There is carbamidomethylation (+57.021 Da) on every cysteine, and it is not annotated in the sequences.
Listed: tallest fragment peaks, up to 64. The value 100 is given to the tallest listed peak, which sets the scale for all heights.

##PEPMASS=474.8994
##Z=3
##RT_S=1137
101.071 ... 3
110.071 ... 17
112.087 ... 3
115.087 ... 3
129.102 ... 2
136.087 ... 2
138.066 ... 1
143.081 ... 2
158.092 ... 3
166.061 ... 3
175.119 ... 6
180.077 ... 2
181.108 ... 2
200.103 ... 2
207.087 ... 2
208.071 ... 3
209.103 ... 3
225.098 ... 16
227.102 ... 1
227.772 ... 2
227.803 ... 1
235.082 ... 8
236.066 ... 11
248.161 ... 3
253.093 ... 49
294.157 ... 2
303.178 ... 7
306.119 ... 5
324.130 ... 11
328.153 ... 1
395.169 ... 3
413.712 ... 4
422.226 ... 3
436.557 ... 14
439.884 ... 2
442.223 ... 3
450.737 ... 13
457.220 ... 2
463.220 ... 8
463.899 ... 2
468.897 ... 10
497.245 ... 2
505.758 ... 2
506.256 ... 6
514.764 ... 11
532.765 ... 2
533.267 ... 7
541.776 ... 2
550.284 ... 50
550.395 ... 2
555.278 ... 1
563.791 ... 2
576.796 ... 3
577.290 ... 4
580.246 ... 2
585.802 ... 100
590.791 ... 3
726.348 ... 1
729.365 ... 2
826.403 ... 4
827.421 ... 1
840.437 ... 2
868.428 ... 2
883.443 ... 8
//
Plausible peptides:
  DHAAQGPGRTEAGR - high, 99%
Monoisotopic mass: 1421.6760 Da; Matched intensity: 84%; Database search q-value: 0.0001; From protein: Myosin light chain kinase 3 (Mylk3, Q3UIZ8); Residues: 438-451; Precursor neutral mass: 1421.676 Da
Fragment matches: [(101.071, "imm(Q)"), (110.071, "imm(H)"), (112.087, "imm(R-NH3)"), (115.087, "internal AA-CO"), (143.081, "internal AA"), (158.092, "y1-NH3+"), (175.119, "y1+"), (181.108, "internal HA-CO"), (200.103, "internal AQ"), (209.103, "internal HA"), (225.098, "a2+"), (235.082, "b2-H2O+"), (253.093, "b2+"), (303.178, "y3+"), (306.119, "b3-H2O+"), (324.130, "b3+"), (395.169, "b4+"), (413.712, "y8-NH3++"), (422.226, "y8++"), (436.557, "y13+++"), (442.223, "y9-NH3++"), (450.737, "y9++"), (468.897, "parent-H2O+++"), (505.758, "y10-H2O++"), (506.256, "y10-NH3++"), (514.764, "y10++"), (533.267, "y5+"), (541.776, "y11-NH3++"), (550.284, "y11++"), (576.796, "y12-H2O++"), (577.290, "y12-NH3++"), (580.246, "b6+"), (585.802, "y12++"), (729.365, "y7-NH3+"), (883.443, "y9-NH3+")]

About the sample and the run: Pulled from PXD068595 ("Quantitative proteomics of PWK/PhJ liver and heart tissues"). This sample is of Mus musculus origin. Experimental condition: strain: PWK/PhJ; material: heart. Protein digestion was performed with trypsin. Instrument: Orbitrap Exploris 480 (fragmentation by HCD).